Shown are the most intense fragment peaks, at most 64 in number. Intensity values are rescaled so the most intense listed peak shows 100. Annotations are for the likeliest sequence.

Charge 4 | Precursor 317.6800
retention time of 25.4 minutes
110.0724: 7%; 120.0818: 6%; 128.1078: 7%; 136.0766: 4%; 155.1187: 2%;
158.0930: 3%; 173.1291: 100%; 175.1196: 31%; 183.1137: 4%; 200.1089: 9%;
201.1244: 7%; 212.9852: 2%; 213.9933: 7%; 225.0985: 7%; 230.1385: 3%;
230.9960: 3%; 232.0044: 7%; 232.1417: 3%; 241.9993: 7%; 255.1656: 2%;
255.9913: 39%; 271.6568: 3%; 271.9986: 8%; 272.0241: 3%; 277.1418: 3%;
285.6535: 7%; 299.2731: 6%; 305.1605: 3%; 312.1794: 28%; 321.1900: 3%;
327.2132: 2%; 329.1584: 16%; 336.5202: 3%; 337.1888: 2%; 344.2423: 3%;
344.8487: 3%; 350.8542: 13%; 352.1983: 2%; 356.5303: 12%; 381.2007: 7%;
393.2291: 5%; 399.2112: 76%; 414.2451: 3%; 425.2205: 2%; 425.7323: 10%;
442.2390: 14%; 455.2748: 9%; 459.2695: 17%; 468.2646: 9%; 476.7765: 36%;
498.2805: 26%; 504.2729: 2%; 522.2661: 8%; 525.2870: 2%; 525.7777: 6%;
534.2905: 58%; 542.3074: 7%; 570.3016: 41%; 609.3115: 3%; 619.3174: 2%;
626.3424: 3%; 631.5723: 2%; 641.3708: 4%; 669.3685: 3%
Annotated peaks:
y1	175.1196
y2	312.1794
y3	399.2112
y3 2+	200.1089
y4	498.2805
y5	626.3424
y8 2+	476.7765
y9 2+	534.2905
y9 3+	356.5303
b2	201.1244
y1-NH3	158.0930
y3-H2O	381.2007
y5-NH3	609.3115
y5-NH3 2+	305.1605
y8-NH3 2+	468.2646
y9-H2O 2+	525.2870
y9-NH3 2+	525.7777
b2-H2O	183.1137
a2	173.1291
int(SH)	225.0985
int(GRL)	327.2132
int(DGR)	329.1584
int(LDGR)	442.2390
int(GRLQ)	455.2748
immonium H	110.0724
Proposed sequence: SLDGRLQVSHR
Reliability: very likely, 90%
Modified residues: none
Theoretical neutral mass: 1266.6793 Da
Precursor mass error: +9.1 ppm
Intensity explained: 65%
Cleavages seen: 7 of 10
Observed mass: 1266.691 Da
Stretches of unproven order: S1-L2, G4-L6

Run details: Sample origin: Homo sapiens. Proteins were subjected to digestion with trypsin. Fragmentation type: HCD.